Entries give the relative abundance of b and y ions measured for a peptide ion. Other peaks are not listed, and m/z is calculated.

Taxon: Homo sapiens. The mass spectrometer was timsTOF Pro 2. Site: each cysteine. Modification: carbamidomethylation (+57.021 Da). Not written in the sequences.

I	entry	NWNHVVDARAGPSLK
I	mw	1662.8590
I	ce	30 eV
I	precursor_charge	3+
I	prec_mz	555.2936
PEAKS
251.155  24 y5(2+); 260.197  15 y2
301.130  16 b2; 400.243  100 y8(2+)
457.756  23 y9(2+); 507.291  26 y10(2+)
552.231  16 b4; 556.825  46 y11(2+)
572.340  21 y6; 610.800  23 b11(2+)
625.354  51 y12(2+); 651.300  17 b5
659.326  11 b12(2+); 682.376  43 y13(2+)
702.842  23 b13(2+); 728.441  2 y7
750.368  8 b6; 759.384  21 b14(2+)
775.415  23 y14(2+); 799.478  7 y8
865.395  35 b7; 914.505  20 y9
1013.574  4 y10; 1112.642  15 y11
1220.592  11 b11
//

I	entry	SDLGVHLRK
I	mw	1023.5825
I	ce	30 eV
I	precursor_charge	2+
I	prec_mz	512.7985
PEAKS
316.150  59 b3; 373.172  63 b4
416.298  43 y3; 472.240  43 b5
553.357  80 y4; 609.299  39 b6
652.425  32 y5; 709.447  100 y6
722.383  25 b7; 822.531  59 y7
878.484  15 b8
//

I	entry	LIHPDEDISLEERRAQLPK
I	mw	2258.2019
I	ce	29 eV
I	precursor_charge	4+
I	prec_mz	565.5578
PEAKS
227.175  12 b2; 244.166  10 y2
353.182  12 b6(2+); 357.250  13 y3
364.234  100 b3; 410.695  13 b7(2+)
434.777  15 y7(2+); 467.237  11 b8(2+)
485.308  11 y4; 499.299  15 y8(2+)
556.345  8 y5; 563.820  8 y9(2+)
567.295  5 b10(2+); 576.314  14 b5
620.362  12 y10(2+); 663.878  49 y11(2+)
696.338  12 b12(2+); 705.357  1 b6
712.446  10 y6; 720.420  30 y12(2+)
774.389  9 b13(2+); 777.934  22 y13(2+)
820.384  42 b7; 842.455  41 y14(2+)
868.548  7 y7; 887.958  7 b15(2+)
899.968  35 y15(2+); 933.468  12 b8
948.495  45 y16(2+); 951.987  11 b16(2+)
1017.024  9 y17(2+); 1020.500  7 b9
1133.584  7 b10; 1262.626  7 b11
1391.669  6 b12
//

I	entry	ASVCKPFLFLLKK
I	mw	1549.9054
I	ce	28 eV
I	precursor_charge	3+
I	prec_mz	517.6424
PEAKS
275.208  48 y2; 324.726  45 y5(2+)
388.292  51 y3; 395.699  19 b7(2+)
501.376  40 y4; 503.328  48 y8(2+)
567.376  42 y9(2+); 638.860  48 b11(2+)
647.391  100 y10(2+); 648.444  24 y5
696.925  39 y11(2+); 740.441  32 y12(2+)
761.528  30 y6; 790.392  43 b7
903.476  40 b8; 1005.650  21 y8
1050.544  20 b9
//

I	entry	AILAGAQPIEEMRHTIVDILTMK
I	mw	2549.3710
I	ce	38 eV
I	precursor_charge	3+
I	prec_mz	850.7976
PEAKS
298.213  31 b3; 369.250  21 b4
426.271  21 b5; 492.285  53 y4
497.308  43 b6; 605.369  8 y5
625.367  38 b7; 663.882  21 y11(2+)
720.396  21 y6; 729.402  28 y12(2+)
809.922  38 b15(2+); 819.464  16 y7
835.504  15 b9; 858.445  26 y14(2+)
914.987  30 y15(2+); 932.549  12 y8
963.513  100 y16(2+); 964.546  9 b10
1027.542  25 y17(2+); 1030.054  53 b19(2+)
1033.596  4 y9; 1063.061  54 y18(2+)
1086.596  18 b20(2+); 1091.572  47 y19(2+)
1093.589  23 b11; 1127.090  54 y20(2+)
1137.120  26 b21(2+); 1170.655  22 y10
1183.632  29 y21(2+); 1224.629  20 b12
1326.756  14 y11
//

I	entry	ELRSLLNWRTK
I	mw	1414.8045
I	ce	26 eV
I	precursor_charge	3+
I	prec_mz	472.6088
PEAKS
248.160  17 y2; 300.179  22 b5(2+)
352.696  26 y5(2+); 356.721  16 b6(2+)
399.235  18 b3; 404.262  17 y3
409.238  31 y6(2+); 413.743  17 b7(2+)
486.267  29 b4; 509.296  16 y8(2+)
584.833  10 b9(2+); 587.346  18 y9(2+)
590.341  53 y4; 599.351  100 b5
635.357  15 b10(2+); 643.888  20 y10(2+)
704.384  84 y5; 712.435  17 b6
817.468  18 y6; 826.478  39 b7
1012.557  5 b8
//

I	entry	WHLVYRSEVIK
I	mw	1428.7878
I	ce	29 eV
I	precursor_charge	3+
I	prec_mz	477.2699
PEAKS
260.197  37 y2; 324.146  87 b2
437.230  57 b3; 447.756  48 y7(2+)
488.308  41 y4; 497.290  85 y8(2+)
536.272  56 b8(2+); 553.832  100 y9(2+)
575.340  25 y5; 585.806  61 b9(2+)
622.362  62 y10(2+); 642.348  49 b10(2+)
699.361  35 b5; 731.441  20 y6
894.504  22 y7; 993.573  66 y8
1071.537  25 b8; 1106.657  30 y9
1170.605  28 b9
//

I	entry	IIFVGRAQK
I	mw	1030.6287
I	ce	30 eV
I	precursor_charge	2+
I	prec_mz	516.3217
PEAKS
227.175  9 b2; 374.244  10 b3
502.310  7 y4; 559.331  28 y5
658.399  35 y6; 686.435  4 b6
757.472  4 b7; 805.468  100 y7
885.531  5 b8; 918.552  15 y8
//

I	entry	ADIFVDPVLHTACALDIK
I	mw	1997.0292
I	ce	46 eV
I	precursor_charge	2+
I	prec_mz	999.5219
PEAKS
260.197  58 y2; 300.155  54 b3
375.224  27 y3; 447.224  100 b4
488.308  42 y4; 546.292  41 b5
559.345  24 y5; 661.319  69 b6
719.376  48 y6; 857.440  35 b8
891.460  38 y8; 970.524  40 b9
1028.519  33 y9; 1107.583  29 b10
1141.603  23 y10; 1337.725  38 y12
1452.752  21 y13; 1551.820  10 y14
1623.820  34 b15; 1698.888  22 y15
//

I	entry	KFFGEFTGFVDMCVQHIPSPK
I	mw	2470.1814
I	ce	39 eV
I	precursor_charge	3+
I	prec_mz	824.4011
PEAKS
244.166  55 y2; 276.171  100 b2
331.198  72 y3; 423.239  56 b3
428.250  78 y4; 453.264  65 y8(2+)
533.279  74 y9(2+); 541.334  62 y5
598.799  85 y10(2+); 609.303  54 b5
638.306  96 b11(2+); 656.313  71 y11(2+)
678.393  19 y6; 756.372  63 b6
779.381  66 y13(2+); 806.452  61 y7
857.419  74 b7; 858.416  59 y15(2+)
905.520  75 y8; 914.441  35 b8
931.950  57 y16(2+); 1022.476  72 b17(2+)
1024.982  58 y18(2+); 1061.509  69 b9
1098.516  67 y19(2+); 1160.578  42 b10
1172.050  60 y20(2+); 1311.618  55 y11
1406.645  37 b12; 1410.687  69 y12
1566.676  46 b13
//

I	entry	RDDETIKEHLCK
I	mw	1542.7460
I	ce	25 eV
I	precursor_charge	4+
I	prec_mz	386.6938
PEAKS
272.135  47 b2; 387.162  41 b3
407.716  100 y6(2+); 420.228  34 y3
464.258  46 y7(2+); 516.205  80 b4
557.286  8 y4; 617.253  49 b5
686.329  24 y5; 814.424  30 y6
927.508  24 y7
//